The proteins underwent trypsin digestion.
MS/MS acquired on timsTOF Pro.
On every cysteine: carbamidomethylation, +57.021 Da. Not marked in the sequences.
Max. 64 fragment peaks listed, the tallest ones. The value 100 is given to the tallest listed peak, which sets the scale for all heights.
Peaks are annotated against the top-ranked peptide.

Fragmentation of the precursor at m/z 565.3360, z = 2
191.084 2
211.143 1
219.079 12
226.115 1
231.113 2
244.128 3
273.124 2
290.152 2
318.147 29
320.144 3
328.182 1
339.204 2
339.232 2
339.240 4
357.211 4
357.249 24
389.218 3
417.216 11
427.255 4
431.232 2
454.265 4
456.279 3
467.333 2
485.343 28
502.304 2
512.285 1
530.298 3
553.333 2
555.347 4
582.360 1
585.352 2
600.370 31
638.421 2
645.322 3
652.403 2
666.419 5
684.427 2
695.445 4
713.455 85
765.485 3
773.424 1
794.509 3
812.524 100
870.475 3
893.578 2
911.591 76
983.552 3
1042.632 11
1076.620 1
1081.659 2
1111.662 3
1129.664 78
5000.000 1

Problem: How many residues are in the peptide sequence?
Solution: Number of residues: 10.

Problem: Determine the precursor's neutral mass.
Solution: The calculation (m/z − 1.00728) × 2 returns 1128.657 Da.

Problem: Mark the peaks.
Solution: {"357.25": "y3 +PIK", "485.34": "y4 +K", "600.37": "y5 +D", "713.46": "y6 +L", "812.52": "y7 +V", "911.59": "y8 +V", "1042.63": "y9 +M", "219.08": "b2 +SM", "318.15": "b3 +V", "417.22": "b4 +V", "530.30": "b5 +L", "645.32": "b6 +D", "773.42": "b7 +K", "870.48": "b8 +P", "983.55": "b9 +I", "339.24": "y3-H2O", "467.33": "y4-H2O", "582.36": "y5-H2O", "695.45": "y6-H2O", "794.51": "y7-H2O", "893.58": "y8-H2O", "512.29": "b5-H2O", "191.08": "a2", "290.15": "a3", "389.22": "a4", "502.30": "a5", "1129.66": "precursor", "211.14": "internal-PI", "244.13": "internal-DK", "357.21": "internal-LDK", "427.26": "internal-VVLD", "454.27": "internal-LDKP", "456.28": "internal-VLDK"}

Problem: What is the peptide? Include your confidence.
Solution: SMVVLDKPIK [very high]

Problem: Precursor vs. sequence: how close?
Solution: A theoretical m/z of 565.3361 puts the error at -0.2 ppm.

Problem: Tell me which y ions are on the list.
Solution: y3, y4, y5, y6, y7, y8 and y9.

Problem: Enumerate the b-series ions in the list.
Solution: b2, b3, b4, b5, b6, b7, b8 and b9.